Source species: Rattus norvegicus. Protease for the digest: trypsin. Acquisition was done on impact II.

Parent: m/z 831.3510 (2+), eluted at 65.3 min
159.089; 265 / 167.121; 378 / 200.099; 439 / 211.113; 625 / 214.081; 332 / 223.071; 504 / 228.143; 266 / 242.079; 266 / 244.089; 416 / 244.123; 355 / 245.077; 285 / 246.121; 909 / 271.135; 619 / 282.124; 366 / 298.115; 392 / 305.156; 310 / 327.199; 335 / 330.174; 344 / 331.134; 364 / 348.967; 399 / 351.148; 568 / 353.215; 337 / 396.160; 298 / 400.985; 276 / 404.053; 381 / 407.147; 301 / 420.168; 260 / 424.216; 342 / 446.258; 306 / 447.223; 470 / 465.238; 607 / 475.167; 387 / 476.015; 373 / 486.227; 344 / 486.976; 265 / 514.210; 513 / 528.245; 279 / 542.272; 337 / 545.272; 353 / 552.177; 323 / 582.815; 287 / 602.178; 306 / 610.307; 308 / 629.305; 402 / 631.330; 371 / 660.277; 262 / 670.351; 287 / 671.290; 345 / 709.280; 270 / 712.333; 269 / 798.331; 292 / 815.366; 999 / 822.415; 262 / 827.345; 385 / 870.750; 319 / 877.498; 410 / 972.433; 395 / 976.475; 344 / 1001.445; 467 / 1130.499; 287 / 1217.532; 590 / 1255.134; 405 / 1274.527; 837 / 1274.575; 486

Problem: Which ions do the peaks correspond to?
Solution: 542.27 (y4) | 629.31 (y5 +S) | 815.37 (y7 +GE) | 1001.45 (y8 +W) | 1130.50 (y9 +Q(deam)) | 1217.53 (y10 +S) | 1274.53 (y11 +G) | 305.16 (y2-NH3) | 798.33 (y7-NH3) | 514.21 (b5-H2O) | 159.09 (W immonium)

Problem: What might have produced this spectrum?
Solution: NSWGSQ(deam)WGESGYFR, 0.99

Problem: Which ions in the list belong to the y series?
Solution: y4, y5, y7, y8, y9, y10 and y11.

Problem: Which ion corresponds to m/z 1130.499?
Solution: The peak at m/z 1130.499 is y9: the last 9 residues (QWGESGYFR), charge 1+.

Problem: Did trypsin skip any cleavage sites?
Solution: The peptide contains none.

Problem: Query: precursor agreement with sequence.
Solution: The m/z calculates to 831.3526, so the error is -1.9 ppm.